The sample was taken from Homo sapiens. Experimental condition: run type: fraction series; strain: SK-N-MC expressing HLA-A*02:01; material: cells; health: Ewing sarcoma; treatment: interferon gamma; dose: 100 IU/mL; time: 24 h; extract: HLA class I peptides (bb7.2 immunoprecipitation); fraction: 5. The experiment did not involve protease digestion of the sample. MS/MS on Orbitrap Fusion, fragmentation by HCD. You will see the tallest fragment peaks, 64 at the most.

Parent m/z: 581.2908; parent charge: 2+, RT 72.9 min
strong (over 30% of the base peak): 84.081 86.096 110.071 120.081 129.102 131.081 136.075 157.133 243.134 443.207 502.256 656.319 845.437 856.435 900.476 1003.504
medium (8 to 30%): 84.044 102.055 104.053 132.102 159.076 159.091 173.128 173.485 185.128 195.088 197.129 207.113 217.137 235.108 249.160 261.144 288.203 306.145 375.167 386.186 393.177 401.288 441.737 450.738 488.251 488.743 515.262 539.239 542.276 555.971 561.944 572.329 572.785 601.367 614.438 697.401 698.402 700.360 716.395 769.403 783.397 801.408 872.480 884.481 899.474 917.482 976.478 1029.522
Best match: SAFSINVGHMV - 0.99
PTMs: none
Chemical formula: C51H80N14O15S
Matched intensity: 43%
Cleavages seen: 7 of 10
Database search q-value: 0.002
Protein: Zinc finger protein 281 (ZNF281, Q9Y2X9)
Organism: Homo sapiens
Neutral mass: 1160.567 Da
Stretches of unproven order: S1-A2, H9-V11
Assignments:
m/z 120.081: immonium F
m/z 86.096: immonium L/I
m/z 856.435: y_8
m/z 656.319: y_6
m/z 502.256: y_9++
m/z 131.081: a_2
m/z 443.207: y_4
m/z 1003.504: y_9
m/z 110.071: immonium H
m/z 769.403: y_7
m/z 159.076: b_2
m/z 195.088: int(GH)
m/z 306.145: b_3
m/z 104.053: immonium M
m/z 542.276: y_5
m/z 375.167: b_4-H2O
m/z 235.108: int(FS)
m/z 386.186: y_3
m/z 488.251: b_5-H2O
m/z 207.113: int(FS-CO)
m/z 393.177: b_4